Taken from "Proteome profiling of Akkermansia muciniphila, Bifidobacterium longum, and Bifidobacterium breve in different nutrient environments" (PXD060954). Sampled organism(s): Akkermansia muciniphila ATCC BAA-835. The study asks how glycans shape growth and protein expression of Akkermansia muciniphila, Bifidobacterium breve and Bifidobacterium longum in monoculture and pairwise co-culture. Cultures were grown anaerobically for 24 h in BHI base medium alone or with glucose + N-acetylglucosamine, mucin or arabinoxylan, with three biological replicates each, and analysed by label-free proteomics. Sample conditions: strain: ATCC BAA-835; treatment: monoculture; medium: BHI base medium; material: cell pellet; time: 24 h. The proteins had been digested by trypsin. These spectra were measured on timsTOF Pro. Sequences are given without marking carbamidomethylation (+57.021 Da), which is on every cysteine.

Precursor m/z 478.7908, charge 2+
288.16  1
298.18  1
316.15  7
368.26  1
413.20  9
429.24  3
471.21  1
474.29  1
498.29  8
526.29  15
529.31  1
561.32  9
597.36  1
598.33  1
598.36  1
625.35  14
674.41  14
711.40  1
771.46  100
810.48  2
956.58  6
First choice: GKPLSDLVK
ID confidence: 99%
Monoisotopic mass: 955.5702 Da; Cleavages seen: 7 of 8; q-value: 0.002; Protein's organism: Akkermansia muciniphila; Observed mass: 955.567 Da; Specificity: one end was not made by the enzyme
Labelled peaks:
internal LSD	316.15
internal PLSD	413.20
internal LSDL	429.24
y4+	474.29
internal PLSDL	526.29
y5+	561.32
b6+	598.33
internal PLSDLV	625.35
y6+	674.41
b7+	711.40
y7+	771.46
b8+	810.48
prec+	956.58